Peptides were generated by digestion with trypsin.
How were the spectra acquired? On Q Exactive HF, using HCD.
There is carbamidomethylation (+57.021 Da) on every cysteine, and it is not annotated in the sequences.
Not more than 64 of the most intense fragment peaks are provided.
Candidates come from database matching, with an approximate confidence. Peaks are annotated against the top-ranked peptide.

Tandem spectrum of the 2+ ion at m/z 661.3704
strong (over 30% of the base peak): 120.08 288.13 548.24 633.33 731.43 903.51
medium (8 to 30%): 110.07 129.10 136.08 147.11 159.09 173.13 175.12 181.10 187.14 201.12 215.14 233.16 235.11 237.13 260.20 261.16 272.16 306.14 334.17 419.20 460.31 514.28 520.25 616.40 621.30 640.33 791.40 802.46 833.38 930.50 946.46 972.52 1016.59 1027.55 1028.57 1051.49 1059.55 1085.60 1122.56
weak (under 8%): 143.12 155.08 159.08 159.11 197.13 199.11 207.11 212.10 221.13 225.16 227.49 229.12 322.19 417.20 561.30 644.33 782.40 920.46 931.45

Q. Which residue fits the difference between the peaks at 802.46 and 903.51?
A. The difference is 101.05, which corresponds to threonine (T), residue mass 101.05.

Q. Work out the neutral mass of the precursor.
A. The calculation (m/z − 1.00728) × 2 returns 1320.726 Da.

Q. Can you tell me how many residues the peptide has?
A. Length: 13 residues.

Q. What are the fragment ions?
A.
immonium F 120.08
y1-H2O 129.10
y1 147.11
b2 159.08
y2 260.20
b3-H2O 288.13
b3 306.14
y4 460.31
y6 616.40
y7 731.43
y8 802.46
y9 903.51
b10-H2O 931.45
y10 1016.59

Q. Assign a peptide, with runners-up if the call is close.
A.
  ASFITAN[Deamidated]GVSLLK (99%)

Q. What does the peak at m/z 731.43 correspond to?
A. Assignment for m/z 731.43: y7, i.e. the last 7 residues (NGVSLLK), charge 1+.

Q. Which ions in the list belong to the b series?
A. b2 and b3.